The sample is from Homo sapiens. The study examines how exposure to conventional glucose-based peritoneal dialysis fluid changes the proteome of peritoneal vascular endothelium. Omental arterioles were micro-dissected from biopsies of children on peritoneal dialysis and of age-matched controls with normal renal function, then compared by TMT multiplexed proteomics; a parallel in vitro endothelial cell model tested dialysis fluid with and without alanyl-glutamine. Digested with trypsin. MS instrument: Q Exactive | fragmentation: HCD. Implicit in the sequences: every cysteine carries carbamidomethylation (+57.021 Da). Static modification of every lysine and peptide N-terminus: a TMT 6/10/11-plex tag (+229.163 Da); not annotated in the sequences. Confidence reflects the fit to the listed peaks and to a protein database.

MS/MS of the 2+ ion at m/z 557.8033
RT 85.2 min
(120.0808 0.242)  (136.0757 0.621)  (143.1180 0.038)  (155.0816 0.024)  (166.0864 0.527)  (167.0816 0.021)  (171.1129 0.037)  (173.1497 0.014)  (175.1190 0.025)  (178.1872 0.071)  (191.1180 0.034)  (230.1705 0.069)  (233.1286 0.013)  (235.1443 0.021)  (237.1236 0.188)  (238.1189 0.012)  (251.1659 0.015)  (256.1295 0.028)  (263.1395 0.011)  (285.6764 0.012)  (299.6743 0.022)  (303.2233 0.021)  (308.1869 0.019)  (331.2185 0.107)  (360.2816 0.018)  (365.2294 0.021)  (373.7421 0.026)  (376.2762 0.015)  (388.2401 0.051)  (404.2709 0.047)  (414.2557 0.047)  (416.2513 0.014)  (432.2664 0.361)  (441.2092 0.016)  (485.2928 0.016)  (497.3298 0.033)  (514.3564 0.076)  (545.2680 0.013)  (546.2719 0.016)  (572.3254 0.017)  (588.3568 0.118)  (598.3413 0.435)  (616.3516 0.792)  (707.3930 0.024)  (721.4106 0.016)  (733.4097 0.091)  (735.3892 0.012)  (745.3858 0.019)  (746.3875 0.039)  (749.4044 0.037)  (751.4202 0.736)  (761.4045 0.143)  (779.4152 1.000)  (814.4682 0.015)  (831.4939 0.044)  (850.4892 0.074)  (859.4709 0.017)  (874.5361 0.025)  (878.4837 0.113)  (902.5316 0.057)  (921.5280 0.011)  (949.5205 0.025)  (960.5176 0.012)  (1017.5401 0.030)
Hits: {"TTPSYVAF": "near certain, 99%"}
PTMs: only the fixed ones | Mass error: +1.0 ppm | Intensity explained: 84% | Cleavages seen: 6 of 7 | Observed mass: 1113.592 Da
Peak assignments: [(120.0808, "F immonium"), (136.0757, "Y immonium"), (143.1180, "int. VA-28"), (166.0864, "y1"), (171.1129, "int. VA"), (230.1705, "whole tag"), (235.1443, "int. YV-28"), (237.1236, "y2"), (263.1395, "int. YV"), (303.2233, "a1"), (331.2185, "b1"), (404.2709, "a2"), (414.2557, "b2-18"), (432.2664, "b2"), (588.3568, "a4"), (598.3413, "b4-18"), (616.3516, "b4"), (751.4202, "a5"), (761.4045, "b5-18"), (779.4152, "b5"), (850.4892, "a6"), (878.4837, "b6"), (921.5280, "a7"), (949.5205, "b7")]